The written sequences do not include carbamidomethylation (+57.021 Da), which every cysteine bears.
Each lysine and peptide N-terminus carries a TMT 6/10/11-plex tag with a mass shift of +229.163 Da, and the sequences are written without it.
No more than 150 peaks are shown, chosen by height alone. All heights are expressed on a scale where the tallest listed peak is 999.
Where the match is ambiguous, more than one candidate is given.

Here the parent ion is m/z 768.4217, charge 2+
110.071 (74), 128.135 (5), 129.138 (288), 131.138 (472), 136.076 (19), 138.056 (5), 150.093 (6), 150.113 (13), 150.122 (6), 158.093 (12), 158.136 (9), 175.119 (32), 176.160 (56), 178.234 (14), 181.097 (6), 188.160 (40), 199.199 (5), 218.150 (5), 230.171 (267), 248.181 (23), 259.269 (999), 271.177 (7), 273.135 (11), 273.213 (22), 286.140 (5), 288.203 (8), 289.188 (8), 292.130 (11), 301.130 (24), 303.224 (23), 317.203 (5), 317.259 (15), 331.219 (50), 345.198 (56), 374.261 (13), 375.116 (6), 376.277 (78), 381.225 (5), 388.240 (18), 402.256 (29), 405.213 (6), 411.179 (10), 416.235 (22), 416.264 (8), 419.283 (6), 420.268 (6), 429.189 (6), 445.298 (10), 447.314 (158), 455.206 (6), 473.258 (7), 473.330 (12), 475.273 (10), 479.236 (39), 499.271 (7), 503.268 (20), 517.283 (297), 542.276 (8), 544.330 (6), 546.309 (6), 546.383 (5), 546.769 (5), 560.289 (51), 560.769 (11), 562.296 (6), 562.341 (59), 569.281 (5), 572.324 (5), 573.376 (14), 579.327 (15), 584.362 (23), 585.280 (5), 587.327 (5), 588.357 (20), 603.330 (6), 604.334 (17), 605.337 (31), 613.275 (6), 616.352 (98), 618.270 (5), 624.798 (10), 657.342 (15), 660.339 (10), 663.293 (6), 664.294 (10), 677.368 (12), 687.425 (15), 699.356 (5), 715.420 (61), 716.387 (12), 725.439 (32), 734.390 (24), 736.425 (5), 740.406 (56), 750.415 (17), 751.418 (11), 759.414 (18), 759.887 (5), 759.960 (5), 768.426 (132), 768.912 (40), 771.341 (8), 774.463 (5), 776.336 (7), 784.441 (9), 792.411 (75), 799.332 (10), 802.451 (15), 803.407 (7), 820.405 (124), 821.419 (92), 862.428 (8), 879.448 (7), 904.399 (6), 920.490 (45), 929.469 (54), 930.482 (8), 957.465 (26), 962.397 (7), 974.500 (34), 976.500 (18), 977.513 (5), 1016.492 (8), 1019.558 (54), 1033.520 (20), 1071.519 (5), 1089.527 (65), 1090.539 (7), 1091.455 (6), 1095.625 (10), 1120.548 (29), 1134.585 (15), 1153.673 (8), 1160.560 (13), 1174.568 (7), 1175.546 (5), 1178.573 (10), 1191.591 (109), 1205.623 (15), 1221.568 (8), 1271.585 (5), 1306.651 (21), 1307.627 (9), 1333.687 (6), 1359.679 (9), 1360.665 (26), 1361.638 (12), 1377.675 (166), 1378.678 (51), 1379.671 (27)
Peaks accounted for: 376.277 y1 +K, 447.314 y2 +A, 562.341 y3 +D, 677.368 y4 +D, 734.390 y5 +G, 821.419 y6 +S, 920.490 y7 +V, 1019.558 y8 +V, 1134.585 y9 +D, 1205.623 y10 +A, 331.219 b1 +T, 402.256 b2 +A, 517.283 b3 +D, 616.352 b4 +V, 715.420 b5 +V, 802.451 b6 +S, 974.500 b8 +GD, 1089.527 b9 +D, 1160.560 b10 +A, 544.330 y3-H2O, 660.339 y4-NH3, 803.407 y6-H2O, 499.271 b3-H2O, 784.441 b6-H2O, 1071.519 b9-H2O, 303.224 a1, 374.261 a2, 588.357 a4, 687.425 a5, 774.463 a6, 759.414 precursor-H2O²⁺, 768.426 precursor²⁺, 286.140 int. ADV, 375.116 int. SGDD, 230.171 cleaved tag, 128.135 tag reporter, 129.138 tag reporter, 131.138 tag reporter, 1090.539 b9 13C
Candidates, best first: {"TADVVSGDDAK": "99%"}
PTMs: only the fixed ones
Formula: C59[13C]8H112N14[15N]2O24
Intensity explained: 45%
Cleavages seen: 10 of 10
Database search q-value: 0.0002

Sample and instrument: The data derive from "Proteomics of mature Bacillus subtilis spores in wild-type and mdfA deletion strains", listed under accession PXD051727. Origin (species): Bacillus subtilis PY79. Conditions of this sample: strain: PY79; material: mature spores; extract: high pH reversed-phase peptide fraction; fraction: 2. The enzyme used for digestion was trypsin. The peptides were measured on Orbitrap Fusion.